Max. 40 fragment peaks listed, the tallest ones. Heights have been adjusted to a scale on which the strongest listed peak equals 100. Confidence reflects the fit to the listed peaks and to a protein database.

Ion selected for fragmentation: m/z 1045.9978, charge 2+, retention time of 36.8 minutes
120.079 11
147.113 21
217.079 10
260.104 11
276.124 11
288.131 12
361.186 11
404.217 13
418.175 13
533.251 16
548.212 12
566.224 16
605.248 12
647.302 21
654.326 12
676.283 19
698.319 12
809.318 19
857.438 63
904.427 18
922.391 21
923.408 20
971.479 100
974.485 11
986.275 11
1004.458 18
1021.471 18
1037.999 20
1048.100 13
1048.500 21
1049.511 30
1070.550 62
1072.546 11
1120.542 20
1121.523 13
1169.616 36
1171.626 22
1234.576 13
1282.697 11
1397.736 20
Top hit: FASEMGADLVVNPLNEDAAK
Reliability: confident
Modifications: none | Chemical formula: C90H143N23O32S | Calculated monoisotopic mass: 2089.9990 Da | Intensity explained: 65% | Bond coverage: 11 of 19 | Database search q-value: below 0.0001 | From protein: alcohol dehydrogenase (adhP, Q88G86) | Observed mass: 2089.981 Da
Ions assigned:
mz,ion
971.48,y_9
857.44,y_8
1070.55,y_10
1169.62,y_11
147.11,y_1
922.39,b_9
647.30,y_6
1397.74,y_13
1120.54,b_11
676.28,b_7-18
809.32,b_8
1021.47,b_10
533.25,y_5
566.22,b_5
404.22,y_4
1234.58,b_12
548.21,b_5-18
288.13,b_3-18
605.25,b_6-18
120.08,Imm-F
1282.70,y_12

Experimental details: The sample was prepared from Pseudomonas putida KT2440. Recorded for this sample: strain: KT2440; material: cell pellet; time: 10 hours. Proteolysis was carried out with trypsin. What were the spectra measured on? 6550 iFunnel Q-TOF LC/MS.